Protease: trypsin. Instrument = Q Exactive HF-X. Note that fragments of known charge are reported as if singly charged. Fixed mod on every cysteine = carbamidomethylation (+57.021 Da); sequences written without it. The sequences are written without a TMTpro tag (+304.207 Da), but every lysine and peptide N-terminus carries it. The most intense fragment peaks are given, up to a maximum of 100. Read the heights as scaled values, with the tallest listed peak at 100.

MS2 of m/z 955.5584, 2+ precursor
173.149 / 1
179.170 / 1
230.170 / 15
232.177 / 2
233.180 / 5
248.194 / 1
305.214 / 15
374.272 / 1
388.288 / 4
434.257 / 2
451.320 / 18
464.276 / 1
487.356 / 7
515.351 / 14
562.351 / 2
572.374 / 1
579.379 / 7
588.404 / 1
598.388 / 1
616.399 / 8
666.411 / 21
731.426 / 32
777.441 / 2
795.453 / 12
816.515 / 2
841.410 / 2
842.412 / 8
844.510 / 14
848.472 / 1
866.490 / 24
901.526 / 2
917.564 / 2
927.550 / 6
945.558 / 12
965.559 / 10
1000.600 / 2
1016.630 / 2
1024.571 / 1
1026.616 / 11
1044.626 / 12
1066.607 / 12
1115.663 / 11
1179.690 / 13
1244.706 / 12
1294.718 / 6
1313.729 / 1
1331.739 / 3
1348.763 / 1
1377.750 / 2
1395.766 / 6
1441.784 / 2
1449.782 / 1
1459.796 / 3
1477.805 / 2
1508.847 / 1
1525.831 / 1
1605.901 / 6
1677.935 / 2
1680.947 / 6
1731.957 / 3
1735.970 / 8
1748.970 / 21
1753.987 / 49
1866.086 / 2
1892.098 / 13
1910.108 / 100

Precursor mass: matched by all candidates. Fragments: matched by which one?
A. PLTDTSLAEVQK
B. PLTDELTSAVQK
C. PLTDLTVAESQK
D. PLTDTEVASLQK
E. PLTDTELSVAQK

Selected: C, PLTDLTVAESQK.

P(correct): 0.99
Ion assignments:
| m/z | ion |
|---|---|
| 1910.11 | prec |
| 731.43 | b4 |
| 866.49 | y5 |
| 666.41 | y3 |
| 451.32 | y1 |
| 305.21 | whole tag |
| 844.51 | b5 |
| 515.35 | b2 |
| 1179.69 | y8 |
| 945.56 | b6 |
| 1044.63 | b7 |
| 1244.71 | b9 |
| 795.45 | y4 |
| 1066.61 | y7 |
| 1115.66 | b8 |
| 1026.62 | b7-H2O |
| 965.56 | y6 |
| 616.40 | b3 |
| 487.36 | a2 |
| 579.38 | y2 |
| 927.55 | b6-H2O |
| 1395.77 | y10 |
| 1294.72 | y9 |
| 1459.80 | b11 |
| 1331.74 | b10 |
| 816.52 | a5 |
| 1441.78 | b11-H2O |
| 1377.75 | y10-H2O |
| 562.35 | y2-NH3 |
| 777.44 | y4-H2O |
| 1016.63 | a7 |
| 917.56 | a6 |
| 1508.85 | y11 |
| 374.27 | a1 |
| 588.40 | a3 |
| 848.47 | y5-H2O |
| 1313.73 | b10-H2O |
| 598.39 | b3-H2O |